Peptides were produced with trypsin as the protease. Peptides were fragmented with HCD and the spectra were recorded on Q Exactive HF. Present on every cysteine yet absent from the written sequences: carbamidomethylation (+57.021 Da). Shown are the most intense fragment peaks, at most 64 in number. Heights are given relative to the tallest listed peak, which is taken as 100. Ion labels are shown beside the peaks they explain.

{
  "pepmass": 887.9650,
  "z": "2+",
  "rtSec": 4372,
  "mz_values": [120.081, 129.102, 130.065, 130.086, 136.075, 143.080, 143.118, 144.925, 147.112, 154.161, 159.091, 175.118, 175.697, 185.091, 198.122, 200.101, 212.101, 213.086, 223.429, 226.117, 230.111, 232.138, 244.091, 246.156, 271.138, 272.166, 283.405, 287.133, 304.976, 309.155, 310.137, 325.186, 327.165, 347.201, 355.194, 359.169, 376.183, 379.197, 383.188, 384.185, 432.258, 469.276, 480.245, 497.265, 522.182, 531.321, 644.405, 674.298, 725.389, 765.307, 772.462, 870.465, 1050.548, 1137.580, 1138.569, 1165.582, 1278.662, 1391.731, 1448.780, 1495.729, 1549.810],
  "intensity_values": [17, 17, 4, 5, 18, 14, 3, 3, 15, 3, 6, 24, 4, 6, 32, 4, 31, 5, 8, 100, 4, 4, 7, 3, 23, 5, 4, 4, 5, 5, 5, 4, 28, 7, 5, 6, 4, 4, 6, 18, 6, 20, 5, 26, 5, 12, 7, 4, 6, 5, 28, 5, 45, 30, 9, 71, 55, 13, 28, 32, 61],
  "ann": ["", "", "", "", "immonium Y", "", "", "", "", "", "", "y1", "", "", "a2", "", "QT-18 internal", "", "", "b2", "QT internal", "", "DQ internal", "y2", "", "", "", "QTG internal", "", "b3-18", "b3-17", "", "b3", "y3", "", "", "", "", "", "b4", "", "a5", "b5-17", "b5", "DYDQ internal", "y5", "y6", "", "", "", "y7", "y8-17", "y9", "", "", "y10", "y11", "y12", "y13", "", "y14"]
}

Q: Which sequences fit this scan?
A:
  PQTGLIDYDQLALTAR (prob. 0.99)